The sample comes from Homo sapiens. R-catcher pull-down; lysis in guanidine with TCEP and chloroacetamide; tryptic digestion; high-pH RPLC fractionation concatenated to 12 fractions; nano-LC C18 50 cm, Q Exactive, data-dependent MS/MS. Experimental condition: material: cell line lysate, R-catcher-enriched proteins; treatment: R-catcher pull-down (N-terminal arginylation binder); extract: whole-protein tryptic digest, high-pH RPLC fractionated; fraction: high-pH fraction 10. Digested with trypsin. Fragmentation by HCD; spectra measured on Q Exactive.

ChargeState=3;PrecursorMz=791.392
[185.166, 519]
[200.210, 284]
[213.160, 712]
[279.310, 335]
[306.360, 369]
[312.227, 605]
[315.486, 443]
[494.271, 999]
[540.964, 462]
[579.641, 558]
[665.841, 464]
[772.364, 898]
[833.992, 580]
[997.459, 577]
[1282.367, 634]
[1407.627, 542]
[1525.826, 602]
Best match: VLVIGC[Carbamidomethyl]GNSELSEQLYDVGYR with an M+1 precursor
Confidence in the match: uncertain, 55%
Peak labels: 185.17 = a2, 213.16 = b2, 312.23 = b3, 494.27 = y4, 772.36 = y6